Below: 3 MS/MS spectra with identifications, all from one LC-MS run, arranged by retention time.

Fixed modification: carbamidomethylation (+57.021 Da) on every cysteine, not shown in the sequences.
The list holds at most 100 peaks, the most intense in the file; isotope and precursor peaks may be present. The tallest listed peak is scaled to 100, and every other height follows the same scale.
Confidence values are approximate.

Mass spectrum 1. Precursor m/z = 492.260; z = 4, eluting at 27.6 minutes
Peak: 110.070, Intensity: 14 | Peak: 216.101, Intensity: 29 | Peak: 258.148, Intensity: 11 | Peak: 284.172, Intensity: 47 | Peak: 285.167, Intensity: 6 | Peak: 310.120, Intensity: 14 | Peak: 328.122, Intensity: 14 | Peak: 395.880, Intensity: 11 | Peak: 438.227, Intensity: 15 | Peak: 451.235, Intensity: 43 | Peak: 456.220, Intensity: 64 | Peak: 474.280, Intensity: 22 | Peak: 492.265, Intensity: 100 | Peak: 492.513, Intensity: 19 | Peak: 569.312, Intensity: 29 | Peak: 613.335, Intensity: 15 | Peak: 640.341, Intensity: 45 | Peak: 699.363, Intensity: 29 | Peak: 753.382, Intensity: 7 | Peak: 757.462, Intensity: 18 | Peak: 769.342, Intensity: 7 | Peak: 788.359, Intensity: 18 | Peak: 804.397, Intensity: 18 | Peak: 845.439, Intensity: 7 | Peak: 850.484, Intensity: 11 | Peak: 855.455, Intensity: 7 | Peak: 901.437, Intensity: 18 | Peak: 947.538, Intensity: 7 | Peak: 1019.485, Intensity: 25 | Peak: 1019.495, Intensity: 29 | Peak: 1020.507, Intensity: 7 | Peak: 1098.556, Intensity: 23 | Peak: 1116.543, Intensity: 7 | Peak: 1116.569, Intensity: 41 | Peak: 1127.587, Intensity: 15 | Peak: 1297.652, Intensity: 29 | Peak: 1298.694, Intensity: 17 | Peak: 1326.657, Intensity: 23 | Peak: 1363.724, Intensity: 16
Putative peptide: SQLSHLSHEPPLAIGDHK - 90%
Annotated peaks: H immonium = 110.070; b2 = 216.101; y2 = 284.172; y4 = 456.220; y5 = 569.312; y6 = 640.341; b13^2+ = 699.363; b7 = 753.382; y8 = 850.484; b17-H2O^2+ = 901.437; y9 = 947.538; b9 = 1019.495; b9 13C = 1020.507; b10-H2O = 1098.556; b10 = 1116.543; a12 = 1298.694; b12 = 1326.657

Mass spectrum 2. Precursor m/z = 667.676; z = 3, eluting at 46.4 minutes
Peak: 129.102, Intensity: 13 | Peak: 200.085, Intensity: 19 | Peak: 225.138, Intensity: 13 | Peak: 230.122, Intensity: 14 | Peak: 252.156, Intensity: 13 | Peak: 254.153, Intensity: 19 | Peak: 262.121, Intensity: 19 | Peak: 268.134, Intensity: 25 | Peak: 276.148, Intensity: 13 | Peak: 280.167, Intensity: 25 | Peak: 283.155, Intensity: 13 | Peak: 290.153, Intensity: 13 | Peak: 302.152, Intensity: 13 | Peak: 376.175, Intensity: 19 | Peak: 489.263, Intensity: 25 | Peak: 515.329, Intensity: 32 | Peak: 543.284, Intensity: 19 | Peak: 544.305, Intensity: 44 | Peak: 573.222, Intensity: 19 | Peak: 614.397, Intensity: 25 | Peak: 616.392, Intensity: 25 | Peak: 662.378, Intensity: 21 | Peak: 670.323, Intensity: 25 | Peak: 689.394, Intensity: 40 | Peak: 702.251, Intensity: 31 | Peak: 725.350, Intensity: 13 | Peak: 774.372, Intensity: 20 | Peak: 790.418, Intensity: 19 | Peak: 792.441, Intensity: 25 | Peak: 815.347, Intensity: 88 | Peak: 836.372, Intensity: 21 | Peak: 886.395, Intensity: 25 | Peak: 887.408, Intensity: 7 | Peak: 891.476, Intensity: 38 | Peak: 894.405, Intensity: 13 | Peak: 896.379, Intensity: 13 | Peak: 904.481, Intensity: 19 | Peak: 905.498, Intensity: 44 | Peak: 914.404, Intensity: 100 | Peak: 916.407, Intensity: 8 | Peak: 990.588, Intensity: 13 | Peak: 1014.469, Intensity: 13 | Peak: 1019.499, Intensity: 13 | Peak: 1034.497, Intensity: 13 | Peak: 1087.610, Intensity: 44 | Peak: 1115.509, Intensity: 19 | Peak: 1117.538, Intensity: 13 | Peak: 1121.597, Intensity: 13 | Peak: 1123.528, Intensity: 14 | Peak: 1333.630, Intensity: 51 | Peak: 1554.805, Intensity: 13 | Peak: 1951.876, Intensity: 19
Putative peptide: GCFHAEIVPVTTTVLNDK - 90%
Annotated peaks: y1-H2O = 129.102; y3 = 376.175; y4 = 489.263; y10^2+ = 544.305; b5 = 573.222; y6 = 689.394; b6 = 702.251; y7 = 790.418; b7 = 815.347; y8 = 891.476; b8 = 914.404; y10 = 1087.610

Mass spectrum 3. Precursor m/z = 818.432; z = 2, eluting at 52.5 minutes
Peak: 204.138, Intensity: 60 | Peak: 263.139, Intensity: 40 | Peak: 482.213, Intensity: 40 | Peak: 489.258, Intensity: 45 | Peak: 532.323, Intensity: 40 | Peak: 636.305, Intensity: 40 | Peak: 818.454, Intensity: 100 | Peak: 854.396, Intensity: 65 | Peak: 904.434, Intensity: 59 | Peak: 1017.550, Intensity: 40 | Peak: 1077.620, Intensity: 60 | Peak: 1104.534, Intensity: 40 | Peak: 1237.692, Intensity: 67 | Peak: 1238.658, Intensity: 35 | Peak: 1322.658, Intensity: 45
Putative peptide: AVVYVSLDNSVLGDGK - 90%
Annotated peaks: y2 = 204.138; y5 = 489.258; b5 = 532.323; y9 = 904.434; y11 = 1104.534

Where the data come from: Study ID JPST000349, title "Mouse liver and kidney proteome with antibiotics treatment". The biological source of the sample is Mus musculus. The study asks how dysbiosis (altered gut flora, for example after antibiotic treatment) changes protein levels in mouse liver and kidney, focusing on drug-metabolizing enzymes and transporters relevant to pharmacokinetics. Conditions of this sample: material: liver. The enzyme used for digestion was trypsin. Spectra were acquired on TripleTOF 5600.